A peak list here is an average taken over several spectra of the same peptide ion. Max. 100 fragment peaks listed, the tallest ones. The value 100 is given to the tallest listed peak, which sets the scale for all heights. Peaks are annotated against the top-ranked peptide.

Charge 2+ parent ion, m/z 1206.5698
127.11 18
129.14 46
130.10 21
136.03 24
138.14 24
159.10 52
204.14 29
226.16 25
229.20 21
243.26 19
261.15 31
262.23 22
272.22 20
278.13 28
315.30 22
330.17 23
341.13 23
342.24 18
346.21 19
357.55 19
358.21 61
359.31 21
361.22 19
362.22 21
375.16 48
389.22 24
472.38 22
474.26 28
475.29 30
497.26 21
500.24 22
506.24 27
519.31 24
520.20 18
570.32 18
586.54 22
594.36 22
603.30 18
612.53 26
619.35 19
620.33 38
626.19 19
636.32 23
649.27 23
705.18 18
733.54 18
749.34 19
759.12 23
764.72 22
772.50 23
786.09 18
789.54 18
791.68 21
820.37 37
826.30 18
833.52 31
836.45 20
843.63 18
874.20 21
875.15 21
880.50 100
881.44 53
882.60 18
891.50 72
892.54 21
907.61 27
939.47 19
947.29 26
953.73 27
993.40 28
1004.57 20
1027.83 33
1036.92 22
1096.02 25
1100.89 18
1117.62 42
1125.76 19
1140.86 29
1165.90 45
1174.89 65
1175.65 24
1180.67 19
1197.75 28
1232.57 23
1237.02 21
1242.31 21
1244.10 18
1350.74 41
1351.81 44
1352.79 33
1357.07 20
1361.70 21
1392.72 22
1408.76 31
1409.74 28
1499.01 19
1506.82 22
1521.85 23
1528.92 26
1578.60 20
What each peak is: {"y8": 891.50, "y3": 375.16, "y1-H2O": 129.14, "y10": 1117.62, "y5": 620.33, "y7": 820.37, "y2": 261.15, "b12": 1408.76, "b2": 278.13, "p-H2O++": 1197.75, "b12 13C": 1409.74, "y4": 506.24, "b4-NH3": 389.22, "b5": 519.31, "y11": 1232.57, "b6-NH3": 649.27, "b13": 1521.85, "y8 13C": 892.54, "y12": 1361.70, "y9": 1004.57, "b10": 1180.67, "y2-H2O": 243.26, "y5-NH3": 603.30}
Best match: YNAGLM(ox)FTHEDLIASLNMNNK
How sure: 99%
Order not fixed by the main ion series: Y1-N2, A3-L5, M6-H9, S15-L16, N20-K21

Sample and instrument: Sample organism: Zea mays. Note that fragmentation was by HCD. Fragment tolerance: 0.5 m/z.